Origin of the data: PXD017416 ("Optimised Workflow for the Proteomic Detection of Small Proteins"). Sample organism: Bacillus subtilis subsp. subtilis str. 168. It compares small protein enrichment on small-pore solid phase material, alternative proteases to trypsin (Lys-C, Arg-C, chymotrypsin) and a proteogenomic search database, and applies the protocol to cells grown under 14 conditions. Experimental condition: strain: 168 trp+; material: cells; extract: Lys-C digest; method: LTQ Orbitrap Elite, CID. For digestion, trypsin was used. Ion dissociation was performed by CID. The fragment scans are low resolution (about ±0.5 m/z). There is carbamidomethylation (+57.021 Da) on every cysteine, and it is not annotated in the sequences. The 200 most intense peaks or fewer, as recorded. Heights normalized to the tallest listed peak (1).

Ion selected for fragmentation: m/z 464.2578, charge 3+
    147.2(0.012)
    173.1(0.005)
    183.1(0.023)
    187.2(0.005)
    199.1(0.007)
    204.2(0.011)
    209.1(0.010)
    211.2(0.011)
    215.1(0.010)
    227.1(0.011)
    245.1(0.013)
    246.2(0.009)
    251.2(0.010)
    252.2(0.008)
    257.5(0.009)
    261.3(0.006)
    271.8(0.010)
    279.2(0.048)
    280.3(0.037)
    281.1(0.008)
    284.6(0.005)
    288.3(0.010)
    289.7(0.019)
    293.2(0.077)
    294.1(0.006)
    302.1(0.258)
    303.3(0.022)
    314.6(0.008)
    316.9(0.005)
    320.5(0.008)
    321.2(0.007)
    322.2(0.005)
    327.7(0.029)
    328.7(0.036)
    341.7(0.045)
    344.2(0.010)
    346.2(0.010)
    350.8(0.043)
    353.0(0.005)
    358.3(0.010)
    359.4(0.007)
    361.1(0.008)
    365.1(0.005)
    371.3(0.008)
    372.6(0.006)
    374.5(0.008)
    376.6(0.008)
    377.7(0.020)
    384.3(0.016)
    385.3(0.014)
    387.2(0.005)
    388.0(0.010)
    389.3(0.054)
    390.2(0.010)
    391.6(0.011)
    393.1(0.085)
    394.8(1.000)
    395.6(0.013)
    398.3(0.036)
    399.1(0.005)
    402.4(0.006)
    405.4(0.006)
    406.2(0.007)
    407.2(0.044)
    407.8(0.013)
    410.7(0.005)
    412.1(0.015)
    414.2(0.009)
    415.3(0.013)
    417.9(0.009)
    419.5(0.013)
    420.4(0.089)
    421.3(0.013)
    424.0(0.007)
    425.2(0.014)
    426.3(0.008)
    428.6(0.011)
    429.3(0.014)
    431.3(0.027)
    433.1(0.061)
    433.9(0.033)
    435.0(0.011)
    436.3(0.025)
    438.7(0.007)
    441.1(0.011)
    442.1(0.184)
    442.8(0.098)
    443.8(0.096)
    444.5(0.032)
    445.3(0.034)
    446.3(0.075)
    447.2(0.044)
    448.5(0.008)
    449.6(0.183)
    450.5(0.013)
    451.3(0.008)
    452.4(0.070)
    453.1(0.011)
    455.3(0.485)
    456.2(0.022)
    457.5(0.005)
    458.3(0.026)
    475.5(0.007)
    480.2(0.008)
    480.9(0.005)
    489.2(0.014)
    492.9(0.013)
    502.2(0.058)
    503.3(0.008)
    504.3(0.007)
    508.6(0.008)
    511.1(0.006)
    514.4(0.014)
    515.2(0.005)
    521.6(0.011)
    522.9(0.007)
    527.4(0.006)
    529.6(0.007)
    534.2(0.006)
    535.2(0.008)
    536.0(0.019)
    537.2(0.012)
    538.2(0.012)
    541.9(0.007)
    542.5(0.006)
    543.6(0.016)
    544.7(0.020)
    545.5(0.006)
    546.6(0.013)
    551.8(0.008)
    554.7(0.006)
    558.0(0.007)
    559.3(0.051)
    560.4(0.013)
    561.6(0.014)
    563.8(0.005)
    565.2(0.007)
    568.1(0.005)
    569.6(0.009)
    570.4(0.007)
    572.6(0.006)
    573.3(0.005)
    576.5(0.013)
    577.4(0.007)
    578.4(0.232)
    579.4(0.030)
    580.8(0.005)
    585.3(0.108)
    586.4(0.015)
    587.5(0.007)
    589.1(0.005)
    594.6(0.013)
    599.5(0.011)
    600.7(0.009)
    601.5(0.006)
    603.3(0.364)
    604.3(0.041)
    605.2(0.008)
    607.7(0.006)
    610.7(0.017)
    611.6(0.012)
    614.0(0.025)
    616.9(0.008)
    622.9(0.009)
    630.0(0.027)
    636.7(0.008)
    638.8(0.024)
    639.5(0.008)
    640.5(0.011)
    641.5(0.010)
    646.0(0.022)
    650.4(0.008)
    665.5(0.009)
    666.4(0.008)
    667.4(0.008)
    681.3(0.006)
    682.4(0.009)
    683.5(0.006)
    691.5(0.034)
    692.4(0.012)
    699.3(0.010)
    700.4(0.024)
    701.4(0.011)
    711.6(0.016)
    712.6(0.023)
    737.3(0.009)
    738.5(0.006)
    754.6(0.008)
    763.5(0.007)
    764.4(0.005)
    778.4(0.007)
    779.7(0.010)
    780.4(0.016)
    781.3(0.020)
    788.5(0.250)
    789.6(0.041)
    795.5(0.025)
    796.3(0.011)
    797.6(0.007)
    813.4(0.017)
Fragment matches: b5^2 302.1, b6^2 350.8, b3 389.3, b3 isotope 390.2, y7^2 394.8, b7^2 407.2, y11-18^3 420.4, y4 431.3, y8^2 445.3, b4 502.2, b4 isotope 503.3, y5 578.4, y5 isotope 579.4, b5-18 or b10-18^2 585.3, b5 603.3, b5 isotope 604.3, y6 691.5, y6 isotope 692.4, b6 700.4, b6 isotope 701.4, y7 788.5, y7 isotope 789.6, b7-18 795.5, b7-18 isotope 796.3
Candidates:
#1 (carb)-AHHLTPIFQVGK	90%
Chemical formula: C64H99N19O16
Mass error: -0.1 ppm
Matched intensity: 45%
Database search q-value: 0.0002